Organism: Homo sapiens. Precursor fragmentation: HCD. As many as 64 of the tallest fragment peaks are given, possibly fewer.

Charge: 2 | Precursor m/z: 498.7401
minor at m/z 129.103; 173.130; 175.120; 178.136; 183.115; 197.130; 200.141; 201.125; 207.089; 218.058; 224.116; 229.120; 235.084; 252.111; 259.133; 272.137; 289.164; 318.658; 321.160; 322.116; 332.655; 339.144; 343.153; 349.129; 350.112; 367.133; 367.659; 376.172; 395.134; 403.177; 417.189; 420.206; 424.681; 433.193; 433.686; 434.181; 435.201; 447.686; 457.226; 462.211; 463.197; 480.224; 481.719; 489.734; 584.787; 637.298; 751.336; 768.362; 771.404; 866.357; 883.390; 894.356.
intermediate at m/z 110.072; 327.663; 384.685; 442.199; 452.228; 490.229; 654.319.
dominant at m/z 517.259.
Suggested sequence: IDNHPMNR
Match confidence: secure
Mods: none
Formula: C40H65N15O13S
Mass error: +5.0 ppm
Share of listed intensity explained: 80%
Protein match: Apoptosis facilitator Bcl-2-like protein 14 (BCL2L14, Q9BZR8)
Protein's organism: Homo sapiens
Order not shown by the fragments: none
Ion assignments: {"imm(H)": 110.072, "y1": 175.120, "a2": 201.125, "int NH-CO": 224.116, "b2": 229.120, "int NH": 252.111, "y4^2": 259.133, "y2-NH3": 272.137, "y2": 289.164, "y5^2": 327.663, "y6-NH3^2": 376.172, "y6^2": 384.685, "y3-NH3": 403.177, "y3": 420.206, "y7-H2O^2": 433.193, "y7-NH3^2": 433.686, "y7^2": 442.199, "a4": 452.228, "b4-H2O": 462.211, "b4-NH3": 463.197, "b4": 480.224, "prec-H2O^2": 489.734, "prec-NH3^2": 490.229, "y4": 517.259, "y5-NH3": 637.298, "y5": 654.319, "y6-NH3": 751.336, "y6": 768.362, "y7-NH3": 866.357, "y7": 883.390}